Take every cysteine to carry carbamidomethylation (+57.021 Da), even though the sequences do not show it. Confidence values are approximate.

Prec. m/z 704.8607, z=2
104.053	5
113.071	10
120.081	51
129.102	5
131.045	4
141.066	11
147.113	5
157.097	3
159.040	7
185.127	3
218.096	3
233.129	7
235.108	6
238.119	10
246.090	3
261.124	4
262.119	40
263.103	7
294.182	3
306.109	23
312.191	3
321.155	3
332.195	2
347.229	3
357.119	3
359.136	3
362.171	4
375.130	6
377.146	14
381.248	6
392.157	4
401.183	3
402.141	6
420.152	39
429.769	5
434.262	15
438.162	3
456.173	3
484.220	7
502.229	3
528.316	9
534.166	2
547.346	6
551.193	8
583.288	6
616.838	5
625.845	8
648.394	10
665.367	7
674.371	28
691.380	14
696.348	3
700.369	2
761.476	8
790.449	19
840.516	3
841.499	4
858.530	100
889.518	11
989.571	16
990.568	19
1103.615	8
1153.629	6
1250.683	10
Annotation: 147.11 (y1) | 347.23 (y3) | 434.26 (y4) | 547.35 (y5) | 648.39 (y6) | 761.48 (y7) | 858.53 (y8) | 429.77 (y8^2) | 989.57 (y9) | 1103.62 (y10) | 1250.68 (y11) | 625.85 (y11^2) | 159.04 (b1) | 306.11 (b2) | 420.15 (b3) | 551.19 (b4) | 129.10 (y1-18) | 840.52 (y8-18) | 841.50 (y8-17) | 616.84 (y11-18^2) | 402.14 (b3-18) | 534.17 (b4-17) | 131.05 (a1) | 392.16 (a3) | 696.35 (p-17^2) | 218.10 (NM-28 internal) | 246.09 (NM internal) | 262.12 (FN internal) | 294.18 (PLT-18 internal) | 312.19 (PLT internal) | 104.05 (imm M) | 120.08 (imm F) | 990.57 (y9 13C)
Best match: (+43.01)-DFNMPLTISSLK
Confidence in the match: confident
Modifications: carbamylation on the N-terminus
Molecular formula: C62H101N15O20S
Explained intensity: 66%
Bonds covered: 10 of 11
Protein match: PDZ and LIM domain protein 5 (PDLIM5, Q96HC4)
Residues: 23-34
Measured neutral mass: 1407.707 Da

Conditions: Biological source: Homo sapiens. Sample conditions: material: cells; strain: 143B.TK- and its rho0 derivative (mixed); method: SILAC labelling, Q Exactive; silac mix: rho0 cells versus parental 143B.TK- cells. The proteins underwent trypsin digestion. MS/MS fragmentation: HCD.